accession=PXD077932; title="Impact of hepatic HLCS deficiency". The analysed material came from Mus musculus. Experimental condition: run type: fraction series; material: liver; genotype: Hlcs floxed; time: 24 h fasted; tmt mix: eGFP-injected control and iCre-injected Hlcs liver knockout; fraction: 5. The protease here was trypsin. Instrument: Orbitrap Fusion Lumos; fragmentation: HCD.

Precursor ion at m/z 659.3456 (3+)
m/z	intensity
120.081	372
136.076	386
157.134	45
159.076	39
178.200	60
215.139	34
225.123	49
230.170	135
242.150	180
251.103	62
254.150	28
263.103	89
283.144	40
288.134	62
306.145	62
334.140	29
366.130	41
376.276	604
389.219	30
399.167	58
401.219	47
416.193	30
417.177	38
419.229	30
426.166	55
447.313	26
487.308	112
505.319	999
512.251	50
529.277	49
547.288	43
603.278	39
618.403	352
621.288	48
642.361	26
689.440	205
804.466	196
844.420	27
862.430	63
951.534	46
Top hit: IQFGTLSDYFDALEK(tmt)
Estimated probability: 0.99
Alternatives: -
PTMs: a TMT 6/10/11-plex tag on K15 | Formula: C89[13C]4H139N18[15N]O28 | Theoretical neutral mass: 1975.0141 Da | Matched intensity: 88% | Backbone bonds with an ion: 10 of 14 | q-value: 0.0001 | Taxon: Mus musculus | Observed mass: 1975.015 Da
Annotated peaks: 120.081: imm(F) | 136.076: imm(Y) | 159.076: int GT | 215.139: int TL | 225.123: b2-NH3 | 230.170: cleaved tag | 242.150: b2 | 263.103: int FD | 288.134: int FGT-H2O | 306.145: int FGT | 334.140: int FDA | 366.130: int SDY | 376.276: y1 | 389.219: b3 | 419.229: int FGTL | 426.166: int DYF | 487.308: y2-H2O | 505.319: y2 | 529.277: b5-H2O | 547.288: b5 | 618.403: y3 | 642.361: b6-H2O | 689.440: y4 | 804.466: y5 | 844.420: b8-H2O | 862.430: b8 | 951.534: y6